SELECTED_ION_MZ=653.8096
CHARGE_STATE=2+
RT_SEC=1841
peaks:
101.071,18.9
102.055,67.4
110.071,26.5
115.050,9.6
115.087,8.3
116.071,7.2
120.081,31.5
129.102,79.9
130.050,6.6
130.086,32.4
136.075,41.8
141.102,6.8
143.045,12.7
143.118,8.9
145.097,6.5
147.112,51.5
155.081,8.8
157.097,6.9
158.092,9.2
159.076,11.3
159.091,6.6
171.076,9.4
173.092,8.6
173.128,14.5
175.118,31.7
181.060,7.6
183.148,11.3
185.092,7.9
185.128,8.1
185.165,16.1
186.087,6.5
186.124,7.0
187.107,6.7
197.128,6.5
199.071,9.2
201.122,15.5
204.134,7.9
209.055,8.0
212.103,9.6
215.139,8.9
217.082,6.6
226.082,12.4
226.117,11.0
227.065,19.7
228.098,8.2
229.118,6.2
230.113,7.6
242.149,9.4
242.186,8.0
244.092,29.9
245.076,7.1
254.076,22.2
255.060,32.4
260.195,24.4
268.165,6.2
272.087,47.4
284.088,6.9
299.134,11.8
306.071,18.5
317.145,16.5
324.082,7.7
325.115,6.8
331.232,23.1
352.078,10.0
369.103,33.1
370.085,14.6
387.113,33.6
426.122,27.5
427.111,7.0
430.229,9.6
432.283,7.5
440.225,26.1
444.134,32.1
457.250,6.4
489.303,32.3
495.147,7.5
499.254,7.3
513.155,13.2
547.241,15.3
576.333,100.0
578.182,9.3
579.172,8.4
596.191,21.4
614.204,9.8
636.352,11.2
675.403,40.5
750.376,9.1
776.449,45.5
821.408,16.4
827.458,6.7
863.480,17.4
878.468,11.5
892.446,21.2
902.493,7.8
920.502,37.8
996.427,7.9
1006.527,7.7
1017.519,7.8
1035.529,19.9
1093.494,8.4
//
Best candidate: (fo)-NEDGSTVSGTALK - 40%; something unlisted - 60%
Annotated peaks: 147.112 y1; 260.195 y2; 331.232 y3; 432.283 y4; 489.303 y5; 576.333 y6; 675.403 y7; 776.449 y8; 863.480 y9; 920.502 y10; 1035.529 y11; 143.045 b1; 272.087 b2; 387.113 b3; 444.134 b4; 129.102 y1-H2O; 130.086 y1-NH3; 242.186 y2-H2O; 902.493 y10-H2O; 1017.519 y11-H2O; 254.076 b2-H2O; 255.060 b2-NH3; 369.103 b3-H2O; 370.085 b3-NH3; 426.122 b4-H2O; 427.111 b4-NH3; 513.155 b5-H2O; 614.204 b6-H2O; 115.050 a1; 244.092 a2; 145.097 int. TA-CO; 155.081 int. TA-H2O; 159.076 int. GT; 173.092 int. TA; 173.128 int. TV-CO; 185.128 int. AL; 187.107 int. VS; 201.122 int. TV; 212.103 int. GTA-H2O; 217.082 int. ED-CO; 227.065 int. ED-H2O; 230.113 int. GTA; 245.076 int. ED; 317.145 int. SGTA; 102.055 E immonium

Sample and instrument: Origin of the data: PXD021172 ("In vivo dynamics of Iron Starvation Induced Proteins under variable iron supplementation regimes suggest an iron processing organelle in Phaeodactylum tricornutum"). Sample source (organism): Phaeodactylum tricornutum. Experimental condition: material: cells. Peptides were generated by digestion with trypsin. MS used: Q Exactive Plus.